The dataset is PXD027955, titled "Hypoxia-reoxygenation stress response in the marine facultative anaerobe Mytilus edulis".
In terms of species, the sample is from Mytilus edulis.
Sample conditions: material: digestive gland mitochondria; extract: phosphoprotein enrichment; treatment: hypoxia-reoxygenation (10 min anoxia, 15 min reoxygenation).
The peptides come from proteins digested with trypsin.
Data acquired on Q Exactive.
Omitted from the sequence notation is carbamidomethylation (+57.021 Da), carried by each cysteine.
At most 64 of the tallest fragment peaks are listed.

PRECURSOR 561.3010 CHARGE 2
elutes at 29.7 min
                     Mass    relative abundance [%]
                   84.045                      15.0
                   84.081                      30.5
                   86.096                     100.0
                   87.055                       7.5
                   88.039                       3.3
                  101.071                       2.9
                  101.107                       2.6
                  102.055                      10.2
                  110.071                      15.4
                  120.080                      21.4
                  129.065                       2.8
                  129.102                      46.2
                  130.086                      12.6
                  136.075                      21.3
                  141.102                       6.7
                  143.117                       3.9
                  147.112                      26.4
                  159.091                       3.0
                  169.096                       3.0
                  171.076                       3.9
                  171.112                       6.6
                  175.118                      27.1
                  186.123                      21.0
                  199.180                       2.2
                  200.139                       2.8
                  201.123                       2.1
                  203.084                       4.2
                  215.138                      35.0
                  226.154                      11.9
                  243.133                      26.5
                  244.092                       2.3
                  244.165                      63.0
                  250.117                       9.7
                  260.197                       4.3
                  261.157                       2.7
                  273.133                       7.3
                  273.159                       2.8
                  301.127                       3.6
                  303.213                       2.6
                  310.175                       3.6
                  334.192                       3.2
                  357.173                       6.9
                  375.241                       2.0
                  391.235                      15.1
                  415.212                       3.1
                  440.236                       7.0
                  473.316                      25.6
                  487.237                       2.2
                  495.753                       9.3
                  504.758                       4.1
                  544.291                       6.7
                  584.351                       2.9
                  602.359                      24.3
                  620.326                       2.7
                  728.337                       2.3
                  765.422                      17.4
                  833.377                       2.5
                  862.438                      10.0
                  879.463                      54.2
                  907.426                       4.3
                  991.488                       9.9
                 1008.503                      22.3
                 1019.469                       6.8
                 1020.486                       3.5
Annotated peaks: 84.045 is imm. E-H2O; 84.081 is imm. K-NH3; 86.096 is imm. L/I; 87.055 is imm. N; 101.107 is imm. K; 102.055 is imm. E; 136.075 is imm. Y; 143.117 is int GI-CO; 171.112 is int GI; 175.118 is y1; 215.138 is a2; 243.133 is b2; 244.092 is int EN; 303.213 is y2; 357.173 is b3; 440.236 is y7 2+; 473.316 is y4; 495.753 is y8-H2O 2+; 504.758 is y8 2+; 584.351 is y5-H2O; 602.359 is y5; 765.422 is y6; 862.438 is y7-NH3; 879.463 is y7; 991.488 is y8-NH3; 1008.503 is y8
Peptide candidates:
1. IENYEGIKR (prob. 99%)
Mods: none
Chemical formula: C49H80N14O16
Share of listed intensity explained: 59%
Bonds covered: 7 of 8
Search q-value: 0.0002
Source protein: Pyruvate kinase (MEDL_68275, A0A8S3VRA1)
Location: 256-264